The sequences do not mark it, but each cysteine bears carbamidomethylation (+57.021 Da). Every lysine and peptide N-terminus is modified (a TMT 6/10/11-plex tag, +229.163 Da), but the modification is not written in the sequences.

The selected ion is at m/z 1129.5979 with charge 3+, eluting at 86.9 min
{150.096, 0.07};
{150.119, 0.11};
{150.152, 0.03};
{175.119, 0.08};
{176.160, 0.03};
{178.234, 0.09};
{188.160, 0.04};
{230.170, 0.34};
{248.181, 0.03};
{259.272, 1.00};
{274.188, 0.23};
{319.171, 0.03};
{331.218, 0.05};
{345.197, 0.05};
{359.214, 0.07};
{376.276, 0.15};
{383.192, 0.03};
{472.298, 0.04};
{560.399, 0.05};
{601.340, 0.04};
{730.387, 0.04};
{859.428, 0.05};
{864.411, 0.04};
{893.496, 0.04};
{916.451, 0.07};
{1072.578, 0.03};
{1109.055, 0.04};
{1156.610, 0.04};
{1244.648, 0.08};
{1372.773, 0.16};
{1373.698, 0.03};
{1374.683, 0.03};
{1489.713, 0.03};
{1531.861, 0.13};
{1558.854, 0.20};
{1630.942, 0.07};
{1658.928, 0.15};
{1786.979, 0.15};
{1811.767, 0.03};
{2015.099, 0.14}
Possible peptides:
1. ELEEEGVKWVQIDEPALVTASSEDVR	99%
Molecular formula: C143[13C]8H242N34[15N]2O51; Monoisotopic mass: 3385.7659 Da; Error: +1.8 ppm; Matched intensity: 38%; From protein: 5-methyltetrahydropteroyltriglutamate--homocysteine methyltransferase (metE, P80877); Residues: 192-217; Neutral mass: 3385.772 Da; Residues the ladder does not order: V7-K8, V10-Q11, I12-D13, P15-V18, T19-D24
Fragment assignments:
{150.096, 0.07} "unassigned";
{150.119, 0.11} "unassigned";
{150.152, 0.03} "unassigned";
{175.119, 0.08} "y1";
{176.160, 0.03} "unassigned";
{178.234, 0.09} "unassigned";
{188.160, 0.04} "unassigned";
{230.170, 0.34} "tag ion";
{248.181, 0.03} "unassigned";
{259.272, 1.00} "unassigned";
{274.188, 0.23} "y2";
{319.171, 0.03} "unassigned";
{331.218, 0.05} "a1";
{345.197, 0.05} "unassigned";
{359.214, 0.07} "b1";
{376.276, 0.15} "unassigned";
{383.192, 0.03} "unassigned";
{472.298, 0.04} "b2";
{560.399, 0.05} "unassigned";
{601.340, 0.04} "b3";
{730.387, 0.04} "b4";
{859.428, 0.05} "b5";
{864.411, 0.04} "y8";
{893.496, 0.04} "b11 2+";
{916.451, 0.07} "b6";
{1072.578, 0.03} "unassigned";
{1109.055, 0.04} "unassigned";
{1156.610, 0.04} "unassigned";
{1244.648, 0.08} "y12";
{1372.773, 0.16} "b8";
{1373.698, 0.03} "y13";
{1374.683, 0.03} "unassigned";
{1489.713, 0.03} "unassigned";
{1531.861, 0.13} "unassigned";
{1558.854, 0.20} "b9";
{1630.942, 0.07} "unassigned";
{1658.928, 0.15} "unassigned";
{1786.979, 0.15} "unassigned";
{1811.767, 0.03} "unassigned";
{2015.099, 0.14} "unassigned"

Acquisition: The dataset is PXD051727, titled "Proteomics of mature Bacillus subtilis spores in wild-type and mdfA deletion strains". The sample material stems from Bacillus subtilis PY79. Sample conditions: strain: PY79; material: mature spores; extract: high pH reversed-phase peptide fraction; fraction: 1. Digestion protease: trypsin. For these measurements the instrument was Orbitrap Fusion.